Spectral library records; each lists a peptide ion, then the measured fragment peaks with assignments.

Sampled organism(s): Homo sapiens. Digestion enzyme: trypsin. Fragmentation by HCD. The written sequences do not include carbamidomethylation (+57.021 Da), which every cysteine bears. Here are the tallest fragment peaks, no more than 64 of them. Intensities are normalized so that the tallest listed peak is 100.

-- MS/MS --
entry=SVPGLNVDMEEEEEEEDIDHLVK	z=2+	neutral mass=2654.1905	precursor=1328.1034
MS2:
240.17  2,
251.15  2 "HL internal",
268.17  8 "PGL internal",
288.20  4,
323.17  2 "b4-H2O",
359.27  3 "y3",
382.21  16 "PGLN internal",
391.20  7,
436.25  3 "b5-H2O",
453.28  3,
464.25  4,
479.27  2,
481.28  15 "PGLNV internal",
496.32  16 "y4",
511.43  2,
550.30  2 "b6-H2O",
579.28  3,
596.30  20 "PGLNVD internal",
611.35  4 "y5",
649.36  2 "b7-H2O",
724.44  8 "y6",
733.32  2,
839.46  6 "y7",
856.39  6,
870.76  2,
968.50  2 "y8",
985.42  2,
1056.41  3,
1097.55  3 "y9",
1101.47  3 "y18(2+)",
1112.47  4,
1114.47  3,
1139.53  3,
1153.50  3 "b11-H2O",
1161.99  9,
1212.05  3,
1226.06  13 "y21-H2O(2+)",
1226.55  31 "y21-NH3(2+)",
1227.04  11,
1235.06  100 "y21(2+)",
1236.53  32,
1297.61  3,
1319.60  4 "p-NH3(2+)",
1355.64  6 "y11",
1372.57  3,
1484.67  6 "y12",
1485.69  3,
1595.70  3 "y13-H2O",
1596.74  3,
1613.72  9 "y13",
1625.75  22,
1641.81  10,
1643.79  3,
1727.72  3,
1742.74  8 "y14",
1756.82  6,
1779.32  3,
1838.80  3,
1873.79  10 "y15",
1874.83  7,
1973.76  7,
1988.83  13 "y16",
2087.93  3 "y17",
2088.87  3
Reliability: 0.99